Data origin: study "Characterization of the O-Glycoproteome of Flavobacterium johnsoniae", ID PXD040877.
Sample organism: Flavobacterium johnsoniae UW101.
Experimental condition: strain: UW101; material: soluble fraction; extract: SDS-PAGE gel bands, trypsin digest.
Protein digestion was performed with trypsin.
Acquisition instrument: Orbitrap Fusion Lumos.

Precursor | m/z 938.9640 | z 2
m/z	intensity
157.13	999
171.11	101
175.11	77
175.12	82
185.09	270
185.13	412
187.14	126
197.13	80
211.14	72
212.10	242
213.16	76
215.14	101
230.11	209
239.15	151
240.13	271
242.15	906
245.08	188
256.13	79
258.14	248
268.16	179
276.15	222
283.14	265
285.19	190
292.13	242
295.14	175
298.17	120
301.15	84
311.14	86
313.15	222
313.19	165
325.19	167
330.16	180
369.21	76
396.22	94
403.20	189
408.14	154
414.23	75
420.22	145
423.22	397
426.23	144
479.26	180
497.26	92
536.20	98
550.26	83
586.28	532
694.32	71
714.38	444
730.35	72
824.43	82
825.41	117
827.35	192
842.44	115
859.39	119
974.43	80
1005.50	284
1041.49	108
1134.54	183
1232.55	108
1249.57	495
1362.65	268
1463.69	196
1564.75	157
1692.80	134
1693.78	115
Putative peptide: AIGATTLDEYQKYFEK [99%]
Modifications: none; Mass error: -6.4 ppm; Intensity explained: 70%; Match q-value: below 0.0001; Protein match: Chaperone protein ClpB (clpB, A5FED1); Protein positions: 308-323; Neutral mass: 1875.913 Da; Residues whose order the peaks leave open: A1-I2, E15-K16
Ions assigned:
y2	276.15
y3	423.22
y4	586.28
y5	714.38
y6	842.44
y7	1005.50
y8	1134.54
y9	1249.57
y10	1362.65
y11	1463.69
y12	1564.75
y14	1692.80
b2	185.13
b3	242.15
b4	313.19
b5	414.23
y2-H2O	258.14
y6-H2O	824.43
y6-NH3	825.41
y9-NH3	1232.55
b5-H2O	396.22
b6-H2O	497.26
a2	157.13
a4	285.19
internal IG	171.11
internal TL-CO	187.14
internal TL-H2O	197.13
internal GAT-H2O	212.10
internal TL	215.14
internal GAT	230.11
internal DE	245.08
internal YQ	292.13
internal YF	311.14
internal TLD	330.16
internal DEY	408.14
internal YQK	420.22
internal DEYQ	536.20